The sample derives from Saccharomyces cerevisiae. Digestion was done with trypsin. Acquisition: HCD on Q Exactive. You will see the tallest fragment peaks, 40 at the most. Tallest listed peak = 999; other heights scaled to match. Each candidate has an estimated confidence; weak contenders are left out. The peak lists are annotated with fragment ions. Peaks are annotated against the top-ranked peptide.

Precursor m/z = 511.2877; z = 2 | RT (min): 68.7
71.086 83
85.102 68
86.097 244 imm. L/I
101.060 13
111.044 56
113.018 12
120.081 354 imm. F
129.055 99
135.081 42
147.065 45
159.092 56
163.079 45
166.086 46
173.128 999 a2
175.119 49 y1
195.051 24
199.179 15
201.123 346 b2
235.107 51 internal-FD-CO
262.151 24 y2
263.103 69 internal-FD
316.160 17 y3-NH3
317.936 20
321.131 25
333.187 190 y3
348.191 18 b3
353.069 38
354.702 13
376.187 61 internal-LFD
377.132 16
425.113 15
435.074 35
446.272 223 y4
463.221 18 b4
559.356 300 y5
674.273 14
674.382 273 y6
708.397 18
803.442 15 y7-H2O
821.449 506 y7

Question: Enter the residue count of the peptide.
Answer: Length: 9 residues.

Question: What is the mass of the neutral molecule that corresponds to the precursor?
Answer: 1020.561 Da, where the mass equals 2 times (m/z − 1.00728).

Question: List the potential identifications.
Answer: SLFDLIASR [0.99]

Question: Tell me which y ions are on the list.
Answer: y1, y2, y3, y4, y5, y6 and y7.